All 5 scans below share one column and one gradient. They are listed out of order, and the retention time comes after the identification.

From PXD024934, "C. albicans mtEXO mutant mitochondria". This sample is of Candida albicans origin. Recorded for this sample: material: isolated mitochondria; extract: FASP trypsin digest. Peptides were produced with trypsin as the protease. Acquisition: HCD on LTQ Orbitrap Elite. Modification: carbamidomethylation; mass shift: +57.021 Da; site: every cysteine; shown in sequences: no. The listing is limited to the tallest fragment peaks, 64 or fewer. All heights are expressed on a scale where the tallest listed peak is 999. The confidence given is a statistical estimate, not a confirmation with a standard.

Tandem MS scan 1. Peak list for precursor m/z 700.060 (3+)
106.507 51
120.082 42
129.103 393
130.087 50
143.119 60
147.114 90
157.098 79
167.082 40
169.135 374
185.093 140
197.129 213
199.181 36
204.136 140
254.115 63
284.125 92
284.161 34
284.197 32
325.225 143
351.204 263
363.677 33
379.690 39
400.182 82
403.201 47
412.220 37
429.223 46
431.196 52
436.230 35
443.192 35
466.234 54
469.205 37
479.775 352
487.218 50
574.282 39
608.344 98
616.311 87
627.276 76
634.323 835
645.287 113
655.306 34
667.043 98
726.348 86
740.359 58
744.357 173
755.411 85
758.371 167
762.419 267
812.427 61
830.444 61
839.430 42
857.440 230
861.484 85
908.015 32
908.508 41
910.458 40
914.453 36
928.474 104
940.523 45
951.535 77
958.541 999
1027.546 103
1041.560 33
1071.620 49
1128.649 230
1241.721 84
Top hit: VPSSGASSALIGIPVKPADFGK
Reliability: almost certain
Ion assignments: 120.082 -> imm. F | 129.103 -> y1-H2O | 130.087 -> y1-NH3 | 147.114 -> y1 | 157.098 -> int(PS-CO) | 167.082 -> int(PS-H2O) | 169.135 -> a2 | 185.093 -> int(PS) | 197.129 -> b2 | 204.136 -> y2 | 284.125 -> int(PAD) | 284.161 -> b3 | 284.197 -> int(LIG) | 325.225 -> int(PVK) | 351.204 -> y3 | 400.182 -> int(PSSGA) | 412.220 -> int(KPAD) | 431.196 -> int(PADF) | 466.234 -> y4 | 479.775 -> y9^2 | 487.218 -> int(PSSGAS) | 608.344 -> int(PVKPAD) | 616.311 -> y6-H2O | 634.323 -> y6 | 655.306 -> b8-H2O | 726.348 -> b9-H2O | 744.357 -> b9 | 762.419 -> y7 | 839.430 -> b10-H2O | 857.440 -> b10 | 861.484 -> y8 | 908.015 -> y19^2 | 940.523 -> y9-H2O | 951.535 -> y20^2 | 958.541 -> y9 | 1027.546 -> b12 | 1071.620 -> y10 | 1128.649 -> y11 | 1241.721 -> y12
RT: 101.3 min

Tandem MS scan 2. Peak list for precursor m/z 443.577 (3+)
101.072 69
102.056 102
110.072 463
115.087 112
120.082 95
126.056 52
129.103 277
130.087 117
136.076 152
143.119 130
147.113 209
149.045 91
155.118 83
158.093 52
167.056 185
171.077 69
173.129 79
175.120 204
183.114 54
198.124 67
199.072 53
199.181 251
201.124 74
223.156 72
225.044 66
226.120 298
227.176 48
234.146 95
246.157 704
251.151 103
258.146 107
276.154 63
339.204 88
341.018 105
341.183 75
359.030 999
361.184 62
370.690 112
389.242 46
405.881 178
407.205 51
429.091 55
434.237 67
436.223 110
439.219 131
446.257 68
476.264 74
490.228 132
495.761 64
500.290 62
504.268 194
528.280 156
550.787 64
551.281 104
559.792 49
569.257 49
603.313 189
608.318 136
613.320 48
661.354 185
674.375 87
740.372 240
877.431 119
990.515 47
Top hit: IPQIHHIEDAR
Reliability: almost certain
Ion assignments: 101.072 -> imm. Q | 102.056 -> imm. E | 110.072 -> imm. H | 158.093 -> y1-NH3 | 175.120 -> y1 | 246.157 -> y2 | 339.204 -> b3 | 361.184 -> y3 | 370.690 -> y6^2 | 405.881 -> y10^3 | 439.219 -> y7^2 | 476.264 -> int(PQIH) | 490.228 -> y4 | 495.761 -> y8^2 | 550.787 -> y9-H2O^2 | 551.281 -> y9-NH3^2 | 559.792 -> y9^2 | 603.313 -> y5 | 608.318 -> y10^2 | 613.320 -> int(PQIHH) | 740.372 -> y6 | 877.431 -> y7 | 990.515 -> y8
RT: 37.4 min

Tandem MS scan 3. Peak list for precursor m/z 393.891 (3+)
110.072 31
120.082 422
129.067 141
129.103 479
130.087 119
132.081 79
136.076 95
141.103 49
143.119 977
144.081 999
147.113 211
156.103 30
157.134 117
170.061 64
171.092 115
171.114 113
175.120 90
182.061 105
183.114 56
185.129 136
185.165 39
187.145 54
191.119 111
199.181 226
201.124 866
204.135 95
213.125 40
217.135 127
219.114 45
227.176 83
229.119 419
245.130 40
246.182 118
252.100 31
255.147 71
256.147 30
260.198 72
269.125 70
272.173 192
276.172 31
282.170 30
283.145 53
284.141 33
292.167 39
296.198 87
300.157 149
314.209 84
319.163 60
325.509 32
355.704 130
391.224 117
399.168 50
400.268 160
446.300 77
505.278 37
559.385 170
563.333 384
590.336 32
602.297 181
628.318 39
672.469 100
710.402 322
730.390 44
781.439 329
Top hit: GLDLAFYKPR
Reliability: almost certain
Ion assignments: 120.082 -> imm. F | 136.076 -> imm. Y | 143.119 -> a2 | 171.114 -> b2 | 175.120 -> y1 | 255.147 -> y2-NH3 | 272.173 -> y2 | 282.170 -> y4^2 | 300.157 -> int(DLA) | 355.704 -> y5^2 | 391.224 -> y6^2 | 400.268 -> y3 | 505.278 -> y8^2 | 563.333 -> y4 | 590.336 -> p^2 | 710.402 -> y5 | 781.439 -> y6
RT: 79.5 min

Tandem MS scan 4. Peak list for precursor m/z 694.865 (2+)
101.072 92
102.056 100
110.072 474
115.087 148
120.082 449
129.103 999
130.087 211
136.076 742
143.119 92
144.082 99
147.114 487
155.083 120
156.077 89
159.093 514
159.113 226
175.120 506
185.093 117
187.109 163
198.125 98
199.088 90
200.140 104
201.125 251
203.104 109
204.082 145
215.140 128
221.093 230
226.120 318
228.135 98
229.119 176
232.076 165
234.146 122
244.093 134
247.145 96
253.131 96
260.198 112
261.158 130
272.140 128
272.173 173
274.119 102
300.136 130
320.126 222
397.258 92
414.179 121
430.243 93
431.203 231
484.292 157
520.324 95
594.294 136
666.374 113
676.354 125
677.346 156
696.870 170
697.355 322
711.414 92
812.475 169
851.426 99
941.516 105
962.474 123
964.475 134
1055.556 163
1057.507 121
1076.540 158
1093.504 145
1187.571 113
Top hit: YGLNETNISHIK
Reliability: almost certain
Ion assignments: 102.056 -> imm. E | 110.072 -> imm. H | 129.103 -> y1-H2O | 130.087 -> y1-NH3 | 136.076 -> imm. Y | 147.114 -> y1 | 221.093 -> b2 | 260.198 -> y2 | 397.258 -> y3 | 431.203 -> b4-NH3 | 484.292 -> y4 | 711.414 -> y6 | 812.475 -> y7 | 941.516 -> y8 | 1055.556 -> y9
RT: 55.8 min

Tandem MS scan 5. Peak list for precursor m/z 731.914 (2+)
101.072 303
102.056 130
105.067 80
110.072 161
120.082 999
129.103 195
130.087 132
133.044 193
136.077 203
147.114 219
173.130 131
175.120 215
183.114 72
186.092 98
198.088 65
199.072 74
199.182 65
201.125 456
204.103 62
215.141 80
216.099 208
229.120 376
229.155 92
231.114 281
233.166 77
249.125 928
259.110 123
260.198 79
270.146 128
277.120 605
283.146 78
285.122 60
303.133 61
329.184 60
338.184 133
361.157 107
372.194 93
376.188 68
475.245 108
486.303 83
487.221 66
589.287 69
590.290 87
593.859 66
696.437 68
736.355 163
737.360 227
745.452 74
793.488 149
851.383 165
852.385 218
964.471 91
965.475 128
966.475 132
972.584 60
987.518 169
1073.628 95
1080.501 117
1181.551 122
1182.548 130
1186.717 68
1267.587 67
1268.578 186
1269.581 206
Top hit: FELTNLKEDLLK
Reliability: almost certain
Ion assignments: 102.056 -> imm. E | 120.082 -> imm. F | 129.103 -> y1-H2O | 130.087 -> y1-NH3 | 147.114 -> y1 | 249.125 -> a2 | 259.110 -> b2-H2O | 260.198 -> y2 | 277.120 -> b2 | 329.184 -> int(LTN) | 372.194 -> b3-H2O | 593.859 -> y10^2 | 745.452 -> y6 | 972.584 -> y8 | 1073.628 -> y9 | 1186.717 -> y10
RT: 108.3 min